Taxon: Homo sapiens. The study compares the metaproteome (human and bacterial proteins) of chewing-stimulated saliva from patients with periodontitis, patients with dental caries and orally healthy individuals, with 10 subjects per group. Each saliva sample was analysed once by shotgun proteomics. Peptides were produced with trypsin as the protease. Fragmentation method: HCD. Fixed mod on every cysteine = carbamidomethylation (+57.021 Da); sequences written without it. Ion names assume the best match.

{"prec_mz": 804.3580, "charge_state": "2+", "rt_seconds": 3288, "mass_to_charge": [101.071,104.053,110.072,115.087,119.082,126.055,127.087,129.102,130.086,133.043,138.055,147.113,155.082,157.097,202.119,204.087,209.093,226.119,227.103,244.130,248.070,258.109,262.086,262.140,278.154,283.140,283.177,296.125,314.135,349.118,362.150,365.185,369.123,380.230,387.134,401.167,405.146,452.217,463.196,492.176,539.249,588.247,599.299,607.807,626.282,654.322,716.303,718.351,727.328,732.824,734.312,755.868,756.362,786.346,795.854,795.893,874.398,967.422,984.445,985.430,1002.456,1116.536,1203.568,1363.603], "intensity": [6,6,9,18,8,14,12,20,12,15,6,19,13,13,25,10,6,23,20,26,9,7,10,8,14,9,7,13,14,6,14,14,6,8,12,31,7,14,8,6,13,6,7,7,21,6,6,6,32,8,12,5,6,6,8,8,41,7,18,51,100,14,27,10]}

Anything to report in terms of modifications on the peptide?
No, there is none to report.

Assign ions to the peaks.
101.071 (imm(Q)) | 104.053 (imm(M)) | 129.102 (y_1-H2O+) | 130.086 (y_1-NH3+) | 133.043 (imm(C(cam))) | 147.113 (y_1+) | 248.070 (internal CS) | 262.086 (internal TC) | 278.154 (y_2+) | 349.118 (internal TCS) | 365.185 (y_3+) | 452.217 (y_4+) | 539.249 (y_5+) | 626.282 (y_6+) | 727.328 (y_7+) | 795.854 (precursor-NH3++) | 874.398 (y_8+) | 984.445 (y_9-H2O+) | 985.430 (y_9-NH3+) | 1002.456 (y_9+)

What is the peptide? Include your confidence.
TTCSRQFTSSSSMK
P(correct): 90%

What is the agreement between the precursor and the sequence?
Error -4.0 ppm vs. calculated m/z 804.3612.